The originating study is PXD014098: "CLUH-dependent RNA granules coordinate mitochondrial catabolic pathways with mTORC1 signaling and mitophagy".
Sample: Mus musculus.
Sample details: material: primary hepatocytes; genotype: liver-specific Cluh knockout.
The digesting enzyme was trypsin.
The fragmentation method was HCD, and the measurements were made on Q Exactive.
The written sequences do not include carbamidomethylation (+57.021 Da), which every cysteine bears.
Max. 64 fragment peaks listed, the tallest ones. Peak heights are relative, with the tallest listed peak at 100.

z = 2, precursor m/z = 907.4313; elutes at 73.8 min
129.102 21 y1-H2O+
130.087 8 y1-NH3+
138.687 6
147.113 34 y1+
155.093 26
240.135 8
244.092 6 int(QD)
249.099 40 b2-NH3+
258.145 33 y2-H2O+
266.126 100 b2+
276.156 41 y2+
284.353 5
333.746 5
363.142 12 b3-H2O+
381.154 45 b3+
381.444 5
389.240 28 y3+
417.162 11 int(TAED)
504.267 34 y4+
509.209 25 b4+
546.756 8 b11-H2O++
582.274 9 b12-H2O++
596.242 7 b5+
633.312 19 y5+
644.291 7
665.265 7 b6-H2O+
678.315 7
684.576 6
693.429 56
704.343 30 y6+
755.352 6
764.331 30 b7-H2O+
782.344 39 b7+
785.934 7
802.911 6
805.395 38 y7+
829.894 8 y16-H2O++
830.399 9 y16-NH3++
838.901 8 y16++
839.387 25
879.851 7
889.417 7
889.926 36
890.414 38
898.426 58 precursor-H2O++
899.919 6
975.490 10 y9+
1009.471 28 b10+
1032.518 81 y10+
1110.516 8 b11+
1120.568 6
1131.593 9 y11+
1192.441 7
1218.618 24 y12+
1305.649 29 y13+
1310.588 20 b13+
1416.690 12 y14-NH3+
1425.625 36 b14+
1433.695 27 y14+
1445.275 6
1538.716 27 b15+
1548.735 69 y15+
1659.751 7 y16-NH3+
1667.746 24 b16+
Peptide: HQDQSSVGGLTAEDIEK
Estimated probability: 0.99
Calculated monoisotopic mass: 1812.8490 Da
Error: -0.5 ppm
Share of listed intensity explained: 80%
Bonds covered: 15 of 16
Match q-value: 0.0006
From protein: Atypical kinase COQ8A, mitochondrial (Coq8a, Q60936)
Species: Mus musculus
Precursor neutral mass: 1812.848 Da